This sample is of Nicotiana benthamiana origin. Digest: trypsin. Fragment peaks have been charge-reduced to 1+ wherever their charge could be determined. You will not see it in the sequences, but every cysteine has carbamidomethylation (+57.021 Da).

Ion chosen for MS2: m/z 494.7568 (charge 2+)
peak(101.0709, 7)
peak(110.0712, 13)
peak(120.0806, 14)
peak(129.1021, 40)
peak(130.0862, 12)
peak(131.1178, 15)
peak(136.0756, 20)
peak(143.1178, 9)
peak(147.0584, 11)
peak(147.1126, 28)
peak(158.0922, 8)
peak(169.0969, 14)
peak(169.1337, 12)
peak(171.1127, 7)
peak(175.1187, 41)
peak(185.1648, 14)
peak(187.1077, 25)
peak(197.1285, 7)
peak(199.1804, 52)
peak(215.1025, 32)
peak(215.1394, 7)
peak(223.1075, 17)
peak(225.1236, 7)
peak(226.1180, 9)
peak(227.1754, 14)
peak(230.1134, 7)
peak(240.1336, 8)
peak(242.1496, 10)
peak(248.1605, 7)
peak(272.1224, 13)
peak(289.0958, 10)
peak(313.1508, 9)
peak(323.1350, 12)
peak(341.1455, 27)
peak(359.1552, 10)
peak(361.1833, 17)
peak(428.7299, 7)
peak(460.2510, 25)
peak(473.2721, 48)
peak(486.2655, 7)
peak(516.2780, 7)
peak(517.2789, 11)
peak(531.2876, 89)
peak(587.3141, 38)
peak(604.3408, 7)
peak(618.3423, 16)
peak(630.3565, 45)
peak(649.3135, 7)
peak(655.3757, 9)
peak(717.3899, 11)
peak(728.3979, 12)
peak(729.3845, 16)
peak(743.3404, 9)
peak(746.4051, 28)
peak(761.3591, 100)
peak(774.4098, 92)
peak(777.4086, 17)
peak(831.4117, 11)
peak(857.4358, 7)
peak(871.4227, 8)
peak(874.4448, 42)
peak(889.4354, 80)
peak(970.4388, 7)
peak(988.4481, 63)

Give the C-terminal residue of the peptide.
R, that is, arginine.

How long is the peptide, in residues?
It has 10 residues.

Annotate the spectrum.
y1-NH3 = 158.0922 | y1 = 175.1187 | a2 = 187.1077 | b2 = 215.1025 | int(AVA) = 242.1496 | b3 = 272.1224 | b4-H2O = 341.1455 | b4 = 359.1552 | y3 = 361.1833 | y4 = 460.2510 | y5 = 531.2876 | y6 = 630.3565 | y7 = 717.3899 | y8 = 774.4098 | y9-H2O = 871.4227 | y9 = 889.4354

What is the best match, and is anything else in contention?
VDGSVAVADR, confident

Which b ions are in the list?
b2, b3 and b4.

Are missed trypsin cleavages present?
No missed sites.